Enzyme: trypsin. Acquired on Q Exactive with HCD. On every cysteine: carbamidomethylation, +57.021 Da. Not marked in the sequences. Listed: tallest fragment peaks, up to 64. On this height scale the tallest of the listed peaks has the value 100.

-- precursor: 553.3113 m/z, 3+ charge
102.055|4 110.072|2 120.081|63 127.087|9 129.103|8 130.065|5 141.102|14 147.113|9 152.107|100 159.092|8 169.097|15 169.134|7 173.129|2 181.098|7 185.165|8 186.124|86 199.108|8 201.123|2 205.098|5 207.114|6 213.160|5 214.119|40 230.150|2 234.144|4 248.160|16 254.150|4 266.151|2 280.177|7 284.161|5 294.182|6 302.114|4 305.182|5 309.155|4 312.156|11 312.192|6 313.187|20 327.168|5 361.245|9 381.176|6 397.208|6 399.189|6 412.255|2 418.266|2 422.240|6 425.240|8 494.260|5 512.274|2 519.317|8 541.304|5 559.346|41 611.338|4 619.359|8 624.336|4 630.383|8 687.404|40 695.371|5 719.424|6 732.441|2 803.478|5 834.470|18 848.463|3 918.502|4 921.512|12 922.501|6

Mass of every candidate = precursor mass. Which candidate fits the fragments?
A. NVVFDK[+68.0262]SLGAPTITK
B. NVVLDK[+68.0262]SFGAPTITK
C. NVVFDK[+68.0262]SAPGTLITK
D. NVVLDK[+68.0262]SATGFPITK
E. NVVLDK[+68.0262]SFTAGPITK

Choice B (NVVLDK[+68.0262]SFGAPTITK). b and y ions matched: 9 for A, 12 for B, 5 for C, 8 for D and 9 for E.

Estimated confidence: near certain
Fragment assignments: 120.08 [Imm-F]; 129.10 [y1-H2O]; 141.10 [AP-CO internal]; 147.11 [y1]; 169.10 [AP internal]; 181.10 [PT-H2O internal]; 185.17 [VL-CO internal]; 186.12 [a2]; 199.11 [PT internal]; 205.10 [FG internal]; 213.16 [VL internal]; 214.12 [b2]; 230.15 [y2-H2O]; 248.16 [y2]; 266.15 [K[+68.0262]S-H2O internal]; 280.18 [y5^2]; 284.16 [K[+68.0262]S internal]; 294.18 [PTI-H2O internal]; 312.16 [DK[+68.0262] internal]; 312.19 [PTI internal]; 313.19 [b3]; 327.17 [GAPT internal]; 361.25 [y3]; 381.18 [DK[+68.0262]S-H2O internal]; 399.19 [DK[+68.0262]S internal]; 425.24 [LDK[+68.0262] internal]; 512.27 [LDK[+68.0262]S internal]; 541.30 [b5]; 559.35 [y5]; 630.38 [y6]; 687.40 [y7]; 834.47 [y8]; 921.51 [y9]